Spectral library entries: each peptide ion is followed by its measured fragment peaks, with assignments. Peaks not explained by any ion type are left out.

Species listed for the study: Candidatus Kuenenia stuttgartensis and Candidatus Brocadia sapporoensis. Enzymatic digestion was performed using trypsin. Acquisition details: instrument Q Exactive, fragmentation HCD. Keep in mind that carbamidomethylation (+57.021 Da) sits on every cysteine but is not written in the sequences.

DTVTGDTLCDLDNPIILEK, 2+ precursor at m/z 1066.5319
147.11/1000 "y(1)"
189.09/353 "a(2)"
199.07/334 "b(2)-H2O"
217.08/546 "b(2)"
258.15/538 "y(2)-H2O"
274.10/669 "int. TGD"
276.16/350 "y(2)"
298.14/813 "b(3)-H2O"
324.23/338 "int. PII"
371.23/315 "y(3)-H2O"
375.15/234 "int. TGDT"
389.24/981 "y(3)"
502.33/535 "y(4)"
712.46/846 "y(6)"
826.51/433 "y(7)"
1169.64/374 "y(10)"
1329.67/316 "y(11)"
1442.75/370 "y(12)"
How sure: secure

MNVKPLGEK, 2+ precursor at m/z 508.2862
72.08/105 "V immonium"
84.05/18 "E-H2O immonium"
84.08/319 "K-NH3 immonium"
86.10/41 "L/I immonium"
102.06/38 "E immonium"
104.05/1000 "M immonium"
129.10/594 "y(1)-H2O"
130.09/226 "y(1)-NH3"
147.11/251 "y(1)"
183.15/60 "int. PL-CO"
186.12/129 "int. NV-CO"
211.14/75 "int. PL"
214.12/47 "int. NV"
218.10/51 "a(2)"
228.17/76 "int. VK"
229.06/109 "b(2)-NH3"
246.09/675 "b(2)"
258.15/52 "y(2)-H2O"
268.17/56 "int. PLG"
276.16/30 "y(2)"
317.17/19 "a(3)"
333.18/160 "y(3)"
336.21/20 "y(6)++"
339.24/30 "int. KPL"
345.16/73 "b(3)"
385.74/17 "y(7)++"
396.26/22 "int. KPLG"
397.21/166 "int. PLGE"
434.25/55 "y(8)-NH3++"
442.77/96 "y(8)++"
446.26/67 "y(4)"
525.31/151 "y(5)-H2O"
543.32/757 "y(5)"
653.40/45 "y(6)-H2O"
671.41/242 "y(6)"
770.48/141 "y(7)"
867.50/28 "y(8)-NH3"
884.52/74 "y(8)"
How sure: secure

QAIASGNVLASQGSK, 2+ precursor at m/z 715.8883
101.07/230 "a(1)"
129.10/952 "y(1)-H2O"
130.09/234 "y(1)-NH3"
147.11/360 "y(1)"
157.13/251 "int. AI-CO"
159.08/225 "int. AS"
172.11/570 "a(2)"
182.09/719 "b(2)-H2O"
183.08/171 "b(2)-NH3"
185.13/173 "int. AI"
200.10/1000 "b(2)"
213.16/228 "int. VL"
291.17/272 "y(3)"
295.18/332 "b(3)-H2O"
296.16/628 "b(3)-NH3"
313.19/580 "b(3)"
358.17/208 "int. SGNV"
506.26/628 "y(5)"
559.28/172 "y(6)-H2O"
577.30/672 "y(6)"
690.38/558 "y(7)"
706.88/171 "prec-H2O++"
789.43/213 "y(8)"
960.50/399 "y(10)"
1047.53/528 "y(11)"
1118.57/424 "y(12)"
1231.65/257 "y(13)"
How sure: secure

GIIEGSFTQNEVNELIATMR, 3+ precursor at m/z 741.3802
157.13/115 "int. IA-CO"
158.09/97 "y(1)-NH3"
171.11/438 "b(2)"
175.12/507 "y(1)"
185.13/103 "int. IA"
214.12/108 "int. VN"
215.14/220 "int. IE-CO"
216.10/130 "int. NE-CO"
226.08/219 "int. NE-H2O"
230.11/117 "int. TQ"
235.11/119 "int. SF"
243.14/309 "int. IE"
244.09/374 "int. NE"
284.20/250 "b(3)"
300.16/159 "int. IEG"
306.16/137 "y(2)"
343.16/159 "int. NEV"
357.18/180 "int. NEL"
407.21/318 "y(3)"
478.25/886 "y(4)"
591.33/916 "y(5)"
704.42/557 "y(6)"
833.46/278 "y(7)"
930.48/116 "y(8)-NH3"
947.50/1000 "y(8)"
1046.57/346 "y(9)"
1175.62/108 "y(10)"
1289.65/159 "y(11)"
How sure: secure

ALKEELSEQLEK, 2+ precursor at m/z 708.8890
101.07/40 "Q immonium"
102.06/59 "E immonium"
129.10/1000 "y(1)-H2O"
130.09/106 "y(1)-NH3"
147.11/168 "y(1)"
157.13/260 "a(2)"
185.13/84 "b(2)"
258.15/115 "y(2)-H2O"
276.16/60 "y(2)"
345.14/61 "int. SEQ"
389.24/59 "y(3)"
424.26/35 "b(4)-H2O"
442.27/75 "b(4)"
458.23/32 "int. LSEQ"
500.28/48 "y(4)-NH3"
517.30/48 "y(4)"
571.31/39 "b(5)"
608.31/29 "y(10)-NH3++"
616.82/127 "y(10)++"
646.35/29 "y(5)"
733.38/104 "y(6)"
846.46/90 "y(7)"
957.49/40 "y(8)-H2O"
975.50/110 "y(8)"
1104.54/183 "y(9)"
1232.64/51 "y(10)"
How sure: secure

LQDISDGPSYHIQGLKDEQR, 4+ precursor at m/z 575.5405
173.13/27 "int. IS-CO"
175.07/43 "int. SD-CO"
175.12/85 "y(1)"
183.11/61 "int. IS-H2O"
201.12/1000 "int. IS"
203.07/74 "int. SD"
223.16/61 "int. HI-CO"
224.10/32 "int. GPS-H2O"
225.12/136 "b(2)-NH3"
229.12/150 "int. DI"
242.12/31 "int. GPS"
242.15/233 "b(2)"
244.09/165 "int. QD"
251.15/60 "int. HI"
260.09/38 "int. SDG"
301.13/63 "int. YH"
303.18/271 "y(2)"
316.15/33 "int. DIS"
338.18/30 "y(5)++"
340.15/72 "b(3)-NH3"
357.18/179 "b(3)"
388.16/43 "int. SYH"
414.21/37 "y(3)-H2O"
423.23/27 "y(7)++"
432.22/218 "y(3)"
478.75/33 "y(8)-NH3++"
485.21/44 "int. PSYH"
543.28/99 "y(14)+++"
543.80/62 "y(9)++"
547.25/174 "y(4)"
612.33/224 "y(10)++"
675.34/132 "y(5)"
693.86/99 "y(11)++"
737.38/110 "y(12)++"
785.91/110 "y(13)++"
788.43/35 "y(6)"
805.42/25 "y(14)-H2O++"
805.91/34 "y(14)-NH3++"
814.42/348 "y(14)++"
845.45/240 "y(7)"
871.93/70 "y(15)++"
906.45/26 "y(16)-H2O++"
906.94/52 "y(16)-NH3++"
915.45/182 "y(16)++"
955.50/44 "y(8)-H2O"
956.49/116 "y(8)-NH3"
973.51/267 "y(8)"
1086.59/218 "y(9)"
1223.65/120 "y(10)"
How sure: secure